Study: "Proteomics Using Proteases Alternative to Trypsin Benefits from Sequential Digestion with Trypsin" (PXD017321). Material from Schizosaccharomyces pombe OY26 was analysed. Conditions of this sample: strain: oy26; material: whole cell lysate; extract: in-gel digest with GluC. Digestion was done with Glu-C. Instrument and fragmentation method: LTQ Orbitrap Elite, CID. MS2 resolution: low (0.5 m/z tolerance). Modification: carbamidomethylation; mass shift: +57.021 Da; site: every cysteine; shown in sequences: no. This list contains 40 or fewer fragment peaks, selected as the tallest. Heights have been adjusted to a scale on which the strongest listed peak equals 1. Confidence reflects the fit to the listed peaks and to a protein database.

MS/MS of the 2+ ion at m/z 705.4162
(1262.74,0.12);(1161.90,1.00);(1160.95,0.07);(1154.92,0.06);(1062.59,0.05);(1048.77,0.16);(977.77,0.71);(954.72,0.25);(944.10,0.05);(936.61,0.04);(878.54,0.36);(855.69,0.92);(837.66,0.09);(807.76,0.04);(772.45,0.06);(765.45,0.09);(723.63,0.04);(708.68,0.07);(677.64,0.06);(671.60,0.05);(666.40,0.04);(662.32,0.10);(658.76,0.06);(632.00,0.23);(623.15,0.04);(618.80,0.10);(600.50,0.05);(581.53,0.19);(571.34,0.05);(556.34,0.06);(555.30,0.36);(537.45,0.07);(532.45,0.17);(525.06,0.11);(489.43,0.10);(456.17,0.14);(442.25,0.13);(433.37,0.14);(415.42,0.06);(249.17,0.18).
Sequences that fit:
#1 AIAAEVPLIVAITE - very high
Molecular formula: C65H112N14O20; Theoretical neutral mass: 1408.8177 Da; Precursor mass error: +0.1 ppm; Explained intensity: 75%; Cleavages seen: 9 of 13; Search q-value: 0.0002; Protein match: Succinate--CoA ligase [ADP-forming] subunit alpha, mitochondrial (SPAC16E8.17c, O13750); Protein positions: 117-130; Order taken from the database: A1-A3, A4-E5, P7-L8
Fragment assignments:
m/z 249.17: y2
m/z 415.42: y4-H2O
m/z 433.37: y4
m/z 456.17: b5
m/z 532.45: y5
m/z 537.45: b6-H2O
m/z 555.30: b6
m/z 556.34: b6 iso1
m/z 765.45: b8
m/z 837.66: y8-H2O
m/z 855.69: y8
m/z 878.54: b9
m/z 936.61: y9-H2O
m/z 954.72: y9
m/z 977.77: b10
m/z 1048.77: b11
m/z 1154.92: y11
m/z 1161.90: b12
m/z 1262.74: b13